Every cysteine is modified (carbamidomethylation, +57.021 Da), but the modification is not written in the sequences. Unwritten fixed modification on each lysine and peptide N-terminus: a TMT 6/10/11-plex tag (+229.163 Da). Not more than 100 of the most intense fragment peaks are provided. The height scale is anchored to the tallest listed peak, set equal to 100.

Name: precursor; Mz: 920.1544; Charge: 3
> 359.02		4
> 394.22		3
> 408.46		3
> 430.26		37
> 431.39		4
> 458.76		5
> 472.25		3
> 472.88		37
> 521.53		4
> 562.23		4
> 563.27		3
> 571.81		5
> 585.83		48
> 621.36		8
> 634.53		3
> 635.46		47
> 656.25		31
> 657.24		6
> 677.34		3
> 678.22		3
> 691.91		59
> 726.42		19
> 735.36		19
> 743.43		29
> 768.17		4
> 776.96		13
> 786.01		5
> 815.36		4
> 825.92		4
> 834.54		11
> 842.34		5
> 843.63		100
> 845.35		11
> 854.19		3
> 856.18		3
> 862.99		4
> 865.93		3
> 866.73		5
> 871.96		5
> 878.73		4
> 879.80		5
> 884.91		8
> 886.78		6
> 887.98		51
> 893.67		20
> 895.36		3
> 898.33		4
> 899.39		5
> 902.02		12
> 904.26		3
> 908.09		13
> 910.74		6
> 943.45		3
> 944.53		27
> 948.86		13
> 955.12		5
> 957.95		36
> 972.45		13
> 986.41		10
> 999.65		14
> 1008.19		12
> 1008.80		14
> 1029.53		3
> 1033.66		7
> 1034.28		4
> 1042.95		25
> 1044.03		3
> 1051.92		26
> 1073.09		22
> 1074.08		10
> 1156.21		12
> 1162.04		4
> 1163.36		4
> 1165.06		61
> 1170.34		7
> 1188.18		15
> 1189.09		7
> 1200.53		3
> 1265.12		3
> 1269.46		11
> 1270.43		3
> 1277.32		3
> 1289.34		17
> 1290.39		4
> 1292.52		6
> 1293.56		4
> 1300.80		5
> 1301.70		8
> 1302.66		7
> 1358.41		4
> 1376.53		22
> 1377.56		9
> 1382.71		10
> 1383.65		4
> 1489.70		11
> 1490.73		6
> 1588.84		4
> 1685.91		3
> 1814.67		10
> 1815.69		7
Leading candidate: EKVEPEVLSTDTQTSPEPGTR
Posterior probability: 99%
Formula: C112[13C]8H198N28[15N]2O43 | Calculated mass: 2757.4438 Da | Mass error: -0.9 ppm | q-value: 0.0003 | Observed mass: 2757.441 Da | Residues whose order the peaks leave open: K2-V3, P5-E6, T10-D11, P16-E17, P18-T20
Ion assignments: 430.26 = y(4) | 431.39 = y(4) 13C | 472.88 = b(4)++ | 585.83 = b(6)++ | 635.46 = b(7)++ | 656.25 = y(6) | 657.24 = y(6) 13C | 691.91 = b(8)++ | 726.42 = b(9)-H2O++ or y(7)-NH3 | 735.36 = b(9)++ | 743.43 = y(7) | 776.96 = b(10)-H2O++ | 815.36 = b(3) | 834.54 = b(11)-H2O++ | 843.63 = b(11)++ | 893.67 = b(12)++ | 908.09 = y(17)++ | 944.53 = b(4) | 948.86 = b(13)-H2O++ | 957.95 = b(13)++ | 972.45 = y(9) or y(18)++ | 999.65 = b(14)-H2O++ | 1008.80 = b(14)++ | 1042.95 = b(15)-H2O++ | 1051.92 = b(15)++ | 1156.21 = b(17)-H2O++ | 1165.06 = b(17)++ | 1200.53 = y(20)++ | 1269.46 = b(7) | 1270.43 = b(7) 13C | 1289.34 = y(12) | 1290.39 = y(12) 13C | 1292.52 = b(20)++ | 1376.53 = y(13) | 1377.56 = y(13) 13C | 1382.71 = b(8) | 1383.65 = b(8) 13C | 1489.70 = y(14) | 1490.73 = y(14) 13C | 1588.84 = y(15) | 1685.91 = b(11) | 1814.67 = y(17) | 1815.69 = y(17) 13C

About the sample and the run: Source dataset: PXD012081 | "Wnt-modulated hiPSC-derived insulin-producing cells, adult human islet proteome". The analysed material came from Homo sapiens. Sample details: run type: fraction series; material: hiPSC-derived pancreatic endocrine cells and adult pancreatic islets (mixed in TMT pool); extract: basic pH reversed-phase peptide fraction. The proteins underwent trypsin digestion. The instrument in this experiment was Orbitrap Fusion; ions were fragmented by CID. MS2 resolution: low (0.5 m/z tolerance).